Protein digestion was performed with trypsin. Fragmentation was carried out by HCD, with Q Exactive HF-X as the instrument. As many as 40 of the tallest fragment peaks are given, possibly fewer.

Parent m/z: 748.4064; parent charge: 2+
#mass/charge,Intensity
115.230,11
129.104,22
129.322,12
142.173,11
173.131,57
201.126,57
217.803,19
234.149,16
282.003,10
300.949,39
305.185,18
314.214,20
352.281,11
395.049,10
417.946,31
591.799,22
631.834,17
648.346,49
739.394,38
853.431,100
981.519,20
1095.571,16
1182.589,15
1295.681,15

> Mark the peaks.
[(234.15, "y2 +SK"), (305.19, "y3 +A"), (853.43, "y8"), (981.52, "y9 +K"), (1095.57, "y10 +N"), (1182.59, "y11 +S"), (591.80, "y11++"), (1295.68, "y12 +L"), (648.35, "y12++"), (201.13, "b2 +TV"), (314.21, "b3 +L"), (631.83, "b12++"), (129.10, "y1-H2O"), (173.13, "a2"), (739.39, "p-H2O++")]

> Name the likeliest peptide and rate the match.
TVLSNKPEQGHASK - secure, 99%

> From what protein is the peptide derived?
Large ribosomal subunit protein uL3 (rplC, A0AB35FZU8, Leuconostoc gelidum), residues 58 to 71; number of other genes with the same peptide: 1.

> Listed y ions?
y2, y3, y8, y9, y10, y11 and y12.

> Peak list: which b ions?
b2, b3 and b12.